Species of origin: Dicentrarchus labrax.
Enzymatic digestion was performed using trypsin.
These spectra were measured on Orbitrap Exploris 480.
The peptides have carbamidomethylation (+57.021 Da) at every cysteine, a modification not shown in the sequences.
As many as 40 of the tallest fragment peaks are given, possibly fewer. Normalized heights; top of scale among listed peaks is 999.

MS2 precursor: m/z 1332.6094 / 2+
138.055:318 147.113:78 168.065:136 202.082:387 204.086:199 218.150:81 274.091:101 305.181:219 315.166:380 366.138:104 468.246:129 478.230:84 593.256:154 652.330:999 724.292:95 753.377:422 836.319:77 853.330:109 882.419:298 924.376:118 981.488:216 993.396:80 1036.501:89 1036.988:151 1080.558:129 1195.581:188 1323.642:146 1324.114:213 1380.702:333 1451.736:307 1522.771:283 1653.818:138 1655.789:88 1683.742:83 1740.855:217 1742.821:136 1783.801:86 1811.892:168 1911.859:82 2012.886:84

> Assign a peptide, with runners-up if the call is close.
- SNLYDMEASMAAGKDVVETPSYSAK | 0.99

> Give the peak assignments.
147.113 -> y1 | 202.082 -> b2 | 218.150 -> y2 | 305.181 -> y3 | 315.166 -> b3 | 468.246 -> y4 | 478.230 -> b4 | 593.256 -> b5 | 652.330 -> y6 | 724.292 -> b6 | 753.377 -> y7 | 836.319 -> b7-NH3 | 882.419 -> y8 | 924.376 -> b8 | 981.488 -> y9 | 993.396 -> b9-H2O | 1080.558 -> y10 | 1195.581 -> y11 | 1380.702 -> y13 | 1451.736 -> y14 | 1522.771 -> y15 | 1653.818 -> y16 | 1683.742 -> b16 | 1740.855 -> y17 | 1811.892 -> y18 | 1911.859 -> b18 | 2012.886 -> b19

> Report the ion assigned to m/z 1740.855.
What appears at m/z 1740.855 is y17, namely the last 17 residues (SMAAGKDVVETPSYSAK), charge 1+.

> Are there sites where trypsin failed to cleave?
Total missed: 1 (after K14).